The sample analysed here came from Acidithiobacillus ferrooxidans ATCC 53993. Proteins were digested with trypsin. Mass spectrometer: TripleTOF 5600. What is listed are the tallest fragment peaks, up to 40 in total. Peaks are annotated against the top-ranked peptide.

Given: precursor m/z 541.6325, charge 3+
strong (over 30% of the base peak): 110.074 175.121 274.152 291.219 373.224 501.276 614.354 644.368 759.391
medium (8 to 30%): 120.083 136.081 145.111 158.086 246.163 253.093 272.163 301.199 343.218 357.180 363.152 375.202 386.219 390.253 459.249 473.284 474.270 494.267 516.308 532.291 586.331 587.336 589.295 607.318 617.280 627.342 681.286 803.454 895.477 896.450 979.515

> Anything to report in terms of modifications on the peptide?
Yes. Reportable: an iTRAQ 4-plex tag on the N-terminus.

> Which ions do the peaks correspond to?
- 175.121: y1+
- 516.308: y4+
- 644.368: y5+
- 759.391: y6+
- 896.450: y7+
- 274.152: b1+
- 373.224: b2+
- 501.276: b3+
- 614.354: b4+
- 979.515: b7+
- 627.342: y5-NH3+
- 473.284: a3+
- 253.093: int. HD
- 110.074: immonium H

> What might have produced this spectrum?
[iTRAQ4plex]-EVQILHDQLLDR, 99%

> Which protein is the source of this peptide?
RecBCD enzyme subunit RecC (recC, A0A2W1KEY6), residues 394 to 405.

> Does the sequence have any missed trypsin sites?
No.